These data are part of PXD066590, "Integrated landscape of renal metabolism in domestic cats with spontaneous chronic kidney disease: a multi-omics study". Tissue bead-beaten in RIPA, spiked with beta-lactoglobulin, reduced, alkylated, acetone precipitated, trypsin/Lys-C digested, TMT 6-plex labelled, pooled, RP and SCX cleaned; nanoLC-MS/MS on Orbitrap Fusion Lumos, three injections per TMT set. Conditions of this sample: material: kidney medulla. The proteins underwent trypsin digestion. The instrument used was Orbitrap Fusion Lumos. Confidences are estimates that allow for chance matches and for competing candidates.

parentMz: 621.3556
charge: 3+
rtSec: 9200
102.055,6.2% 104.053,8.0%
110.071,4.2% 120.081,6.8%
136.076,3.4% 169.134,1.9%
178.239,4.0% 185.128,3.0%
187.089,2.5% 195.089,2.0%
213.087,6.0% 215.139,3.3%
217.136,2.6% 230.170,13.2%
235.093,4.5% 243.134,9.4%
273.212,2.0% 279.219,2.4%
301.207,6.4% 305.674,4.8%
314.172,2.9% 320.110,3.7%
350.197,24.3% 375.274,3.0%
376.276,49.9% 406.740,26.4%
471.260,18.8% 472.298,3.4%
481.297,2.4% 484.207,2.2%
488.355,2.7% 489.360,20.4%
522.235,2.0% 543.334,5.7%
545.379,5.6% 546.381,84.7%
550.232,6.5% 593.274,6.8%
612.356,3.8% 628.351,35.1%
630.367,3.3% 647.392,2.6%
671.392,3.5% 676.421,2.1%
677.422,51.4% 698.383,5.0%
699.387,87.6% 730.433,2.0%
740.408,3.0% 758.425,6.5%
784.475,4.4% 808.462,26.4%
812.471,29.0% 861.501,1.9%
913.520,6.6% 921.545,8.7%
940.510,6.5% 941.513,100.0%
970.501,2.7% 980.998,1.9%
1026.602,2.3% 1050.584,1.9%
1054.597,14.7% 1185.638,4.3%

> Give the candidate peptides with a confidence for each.
#1 (tmt)-APTEALEIMMGLK(tmt)	confident, 99%

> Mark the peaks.
b7	941.51
b5	699.39
y3	546.38
y4	677.42
y1	376.28
b4	628.35
b6	812.47
y5	808.46
y2	489.36
b8	1054.60
whole tag	230.17
internal LE	243.13
y6	921.55
imm(M)	104.05
a7	913.52
b1	301.21
imm(E)	102.06
a6	784.48
b9	1185.64
internal MMG	320.11
a5	671.39
internal LE-28	215.14
internal AL	185.13
internal EAL	314.17
b3-18	481.30
a8	1026.60
a1	273.21
y7	1050.58

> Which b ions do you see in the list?
b1, b4, b5, b6, b7, b8 and b9.

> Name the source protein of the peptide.
Microtubule-associated protein (MAP4, A0ABI8AQJ9), residues 237 to 249.

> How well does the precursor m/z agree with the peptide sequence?
The m/z should be 621.3559 in theory, so the error is -0.5 ppm.

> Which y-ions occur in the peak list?
y1, y2, y3, y4, y5, y6 and y7.